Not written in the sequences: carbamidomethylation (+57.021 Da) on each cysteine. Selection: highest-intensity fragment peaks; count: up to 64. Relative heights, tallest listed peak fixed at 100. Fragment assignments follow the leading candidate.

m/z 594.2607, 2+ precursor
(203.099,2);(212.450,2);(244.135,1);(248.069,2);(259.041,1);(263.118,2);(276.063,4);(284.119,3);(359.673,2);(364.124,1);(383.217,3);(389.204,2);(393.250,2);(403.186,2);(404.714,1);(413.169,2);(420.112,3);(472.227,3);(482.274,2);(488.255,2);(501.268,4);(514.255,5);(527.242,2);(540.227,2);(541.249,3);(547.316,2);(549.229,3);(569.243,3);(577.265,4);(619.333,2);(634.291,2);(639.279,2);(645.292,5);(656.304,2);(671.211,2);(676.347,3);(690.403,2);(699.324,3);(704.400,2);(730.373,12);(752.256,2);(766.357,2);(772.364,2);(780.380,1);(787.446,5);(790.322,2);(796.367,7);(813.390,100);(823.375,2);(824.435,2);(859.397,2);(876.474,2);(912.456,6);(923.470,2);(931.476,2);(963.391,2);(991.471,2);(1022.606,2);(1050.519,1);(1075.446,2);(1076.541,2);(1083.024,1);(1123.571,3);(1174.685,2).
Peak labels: 383.217 [y3 +HAR]; 514.255 [y4 +M]; 645.292 [y5 +M]; 813.390 [y7 +PA]; 912.456 [y8 +V]; 276.063 [b2 +DC]; 796.367 [y7-NH3]; 248.069 [a2]; 639.279 [internal-PAMMHA]
Candidate sequences:
1) DCVPAMMHAR (prob. 99%)
Modified residues: only the fixed ones
Elemental formula: C47H78N16O14S3
Cleavages seen: 5 of 9
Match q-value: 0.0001
Protein: WASH complex subunit 4 (WASHC4, Q2M389)
Taxon: Homo sapiens

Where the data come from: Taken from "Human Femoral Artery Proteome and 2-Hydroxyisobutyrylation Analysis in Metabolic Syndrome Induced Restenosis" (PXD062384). Sample: Homo sapiens. Protease: trypsin. Spectra were acquired on timsTOF Pro. Processing: isotope clusters collapsed and converted to charge 1; other peaks left as measured.